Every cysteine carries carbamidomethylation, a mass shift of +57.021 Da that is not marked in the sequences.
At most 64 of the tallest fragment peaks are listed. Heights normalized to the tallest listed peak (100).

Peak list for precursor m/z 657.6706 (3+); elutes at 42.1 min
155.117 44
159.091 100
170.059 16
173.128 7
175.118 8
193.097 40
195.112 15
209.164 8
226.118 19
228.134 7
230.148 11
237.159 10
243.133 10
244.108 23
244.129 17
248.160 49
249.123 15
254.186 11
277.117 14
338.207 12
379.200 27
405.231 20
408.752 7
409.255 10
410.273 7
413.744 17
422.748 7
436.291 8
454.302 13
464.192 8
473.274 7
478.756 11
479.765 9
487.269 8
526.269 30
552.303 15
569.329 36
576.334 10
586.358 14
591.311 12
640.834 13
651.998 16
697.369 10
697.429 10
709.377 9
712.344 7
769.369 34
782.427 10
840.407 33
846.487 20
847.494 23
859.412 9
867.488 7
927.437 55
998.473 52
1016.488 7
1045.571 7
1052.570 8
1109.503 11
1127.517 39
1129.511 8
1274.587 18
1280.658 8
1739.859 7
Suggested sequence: [+26.0157]-KVTVDKFEASAGWFMTK (probable, 90%)
Modifications: an acetaldehyde adduct on the N-terminus
Theoretical neutral mass: 1969.9972 Da
Explained intensity: 67%
Bond coverage: 14 of 16
From protein: Porin (Fjoh_1779, A5FJ03)
Residues: 420-436
Taxon: Flavobacterium johnsoniae
Observed mass: 1969.990 Da
Stretches of unproven order: T3-V4, T16-K17
Ion assignments: Imm-W (159.091) | y(8) (927.437) | y(9) (998.473) | y(2) (248.160) | b(1) (155.117) | y(10) (1127.517) | b(5) (569.329) | y(6) (769.369) | y(7) (840.407) | y(4) (526.269) | y(3) (379.200) | int(GW) (244.108) | y(11) (1274.587) | int(DK) (244.129) | b(7)-H2O++ (413.744) | p-NH3+++ (651.998) | b(5)-NH3 (552.303) | int(FE-CO) (249.123) | int(FE) (277.117) | b(4) (454.302) | b(3)-NH3 (338.207) | y(2)-H2O (230.148) | y(10)-H2O (1109.503) | b(2) (254.186) | b(8)-NH3++ (478.756) | b(6) (697.429) | b(2)-NH3 (237.159) | y(15)++ (859.412) | b(8)++ (487.269) | b(4)-H2O (436.291) | y(5) (712.344) | b(7)++ (422.748)

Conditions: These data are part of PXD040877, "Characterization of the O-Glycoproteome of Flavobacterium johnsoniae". Sample source (organism): Flavobacterium johnsoniae UW101. The sample: strain: UW101; extract: SDS-PAGE gel bands, trypsin digest. Enzyme used for proteolysis: trypsin. The spectra were recorded on Orbitrap Fusion Lumos.